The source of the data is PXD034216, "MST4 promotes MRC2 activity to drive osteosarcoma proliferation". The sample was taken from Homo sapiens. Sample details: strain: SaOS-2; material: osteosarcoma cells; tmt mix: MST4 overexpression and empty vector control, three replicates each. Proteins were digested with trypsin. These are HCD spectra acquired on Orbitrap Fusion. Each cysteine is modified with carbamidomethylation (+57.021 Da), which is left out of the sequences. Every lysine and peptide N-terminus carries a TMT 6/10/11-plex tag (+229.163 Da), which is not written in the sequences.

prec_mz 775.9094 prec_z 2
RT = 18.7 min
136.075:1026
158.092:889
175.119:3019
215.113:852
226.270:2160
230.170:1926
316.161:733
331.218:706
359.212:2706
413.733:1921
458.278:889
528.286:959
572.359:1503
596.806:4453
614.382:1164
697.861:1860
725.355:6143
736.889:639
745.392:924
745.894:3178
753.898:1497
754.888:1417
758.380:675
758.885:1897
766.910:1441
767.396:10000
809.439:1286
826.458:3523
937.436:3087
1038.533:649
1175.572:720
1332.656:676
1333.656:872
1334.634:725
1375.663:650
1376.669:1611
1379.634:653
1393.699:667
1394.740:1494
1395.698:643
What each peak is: Imm-Y (136.075), y_1-NH3+ (158.092), y_1+ (175.119), y_2-NH3+ (215.113), cleaved tag (230.170), y_3-NH3+ (316.161), a_1+ (331.218), b_1+ (359.212), b_5++ (413.733), b_2+ (458.278), b_7++ (528.286), y_10++ (596.806), b_3+ (614.382), y_6+ (725.355), precursor-H2O++ (766.910), precursor-NH3++ (767.396), b_5-NH3+ (809.439), b_5+ (826.458), y_8+ (937.436), b_7-NH3+ (1038.533), y_10-NH3+ (1175.572)
Top hit: EVRPDTQYTGR
Probability: 0.99
PTMs: only the fixed ones
Molecular formula: C63[13C]4H108N19[15N]O22
Matched intensity: 67%
Taxon: Homo sapiens
Measured neutral mass: 1549.804 Da
Order not shown by the fragments: P4-D5, T6-Q7, Y8-G10